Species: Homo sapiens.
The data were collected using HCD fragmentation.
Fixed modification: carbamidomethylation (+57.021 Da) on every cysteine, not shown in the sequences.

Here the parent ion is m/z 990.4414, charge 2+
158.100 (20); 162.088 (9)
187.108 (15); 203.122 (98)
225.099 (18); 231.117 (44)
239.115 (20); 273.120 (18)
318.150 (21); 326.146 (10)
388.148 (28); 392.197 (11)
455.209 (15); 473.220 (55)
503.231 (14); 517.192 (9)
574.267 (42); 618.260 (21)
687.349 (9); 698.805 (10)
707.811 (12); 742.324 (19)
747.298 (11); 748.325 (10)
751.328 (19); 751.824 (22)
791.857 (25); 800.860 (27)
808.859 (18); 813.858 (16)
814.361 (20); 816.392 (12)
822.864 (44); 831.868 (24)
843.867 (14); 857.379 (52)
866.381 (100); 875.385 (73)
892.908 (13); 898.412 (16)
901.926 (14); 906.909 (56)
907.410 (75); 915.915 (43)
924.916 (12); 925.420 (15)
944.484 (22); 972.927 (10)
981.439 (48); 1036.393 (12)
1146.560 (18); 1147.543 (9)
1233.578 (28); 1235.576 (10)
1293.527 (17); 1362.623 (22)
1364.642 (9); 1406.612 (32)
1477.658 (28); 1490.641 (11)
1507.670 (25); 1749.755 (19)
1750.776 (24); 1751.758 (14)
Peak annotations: y4 (473.220), y5 +T (574.267), y6 +I (687.349), y7 +E (816.392), y8 +K (944.484), y10 +SD (1146.560), y11 +S (1233.578), y12 +E (1362.623), y13 +D (1477.658), y15^2 +GQ (831.868), y16 +S (1749.755), y16^2 (875.385), y17^2 +V (924.916), b2 +MV (231.117), b3 +S (318.150), b5 +GQ (503.231), b6 +D (618.260), b7 +E (747.298), b10 +SSD (1036.393), b12 +KE (1293.527), b13 +I (1406.612), b14 +T (1507.670), b15^2 +H (822.864), b16^2 +S (866.381), b17^2 +V (915.915), y4-H2O (455.209), b14-NH3 (1490.641), b15-H2O^2 (813.858), b15-NH3^2 (814.361), b16-H2O^2 (857.379), b17-H2O^2 (906.909), b17-NH3^2 (907.410), a2 (203.122), precursor-H2O^2 (981.439), int VS (187.108), int HS (225.099), int TH (239.115), int SGQ (273.120), int THS (326.146), int SGQD (388.148), y17^2+i (925.420)
Interpretation: MVSGQDESSDKEITHSVM
Confidence: confident, 99%
Could also be: none in contention
Mods: none | Precursor error: +3.6 ppm | Matched intensity: 79% | Cleavages seen: 15 of 17 | Organism: Homo sapiens